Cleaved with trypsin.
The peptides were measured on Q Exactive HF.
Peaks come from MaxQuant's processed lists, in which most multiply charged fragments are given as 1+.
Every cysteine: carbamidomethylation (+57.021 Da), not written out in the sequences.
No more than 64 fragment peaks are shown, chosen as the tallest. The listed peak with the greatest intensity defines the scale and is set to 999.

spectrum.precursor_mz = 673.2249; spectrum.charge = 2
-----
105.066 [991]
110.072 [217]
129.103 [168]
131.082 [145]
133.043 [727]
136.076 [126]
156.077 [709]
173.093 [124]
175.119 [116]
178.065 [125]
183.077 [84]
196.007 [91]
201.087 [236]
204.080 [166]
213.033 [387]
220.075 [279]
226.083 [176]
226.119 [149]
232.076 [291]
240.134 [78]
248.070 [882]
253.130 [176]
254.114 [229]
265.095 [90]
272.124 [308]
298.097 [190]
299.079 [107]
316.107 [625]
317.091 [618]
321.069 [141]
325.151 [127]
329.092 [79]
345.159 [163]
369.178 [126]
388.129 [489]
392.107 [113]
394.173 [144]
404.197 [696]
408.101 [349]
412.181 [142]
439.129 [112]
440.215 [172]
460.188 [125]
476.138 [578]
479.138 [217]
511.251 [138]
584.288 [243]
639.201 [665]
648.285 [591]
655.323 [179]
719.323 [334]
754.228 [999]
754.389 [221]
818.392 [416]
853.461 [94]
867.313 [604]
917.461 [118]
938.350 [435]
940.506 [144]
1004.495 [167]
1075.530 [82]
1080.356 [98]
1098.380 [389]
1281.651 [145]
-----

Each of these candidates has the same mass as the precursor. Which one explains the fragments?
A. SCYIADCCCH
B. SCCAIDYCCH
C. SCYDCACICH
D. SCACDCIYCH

SCCAIDYCCH, option B.

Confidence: confident, 99%
Peak assignments: Imm-H = 110.072; Imm-C(cam) = 133.043; Imm-Y = 136.076; y1 = 156.077; a2 = 220.075; b2 = 248.070; y2-H2O = 298.097; y2 = 316.107; int CAI = 345.159; int CCA = 392.107; b3 = 408.101; int DYC = 439.129; int CAID = 460.188; y3 = 476.138; b4 = 479.138; y4 = 639.201; y5 = 754.228; y6 = 867.313; y7 = 938.350; y8 = 1098.380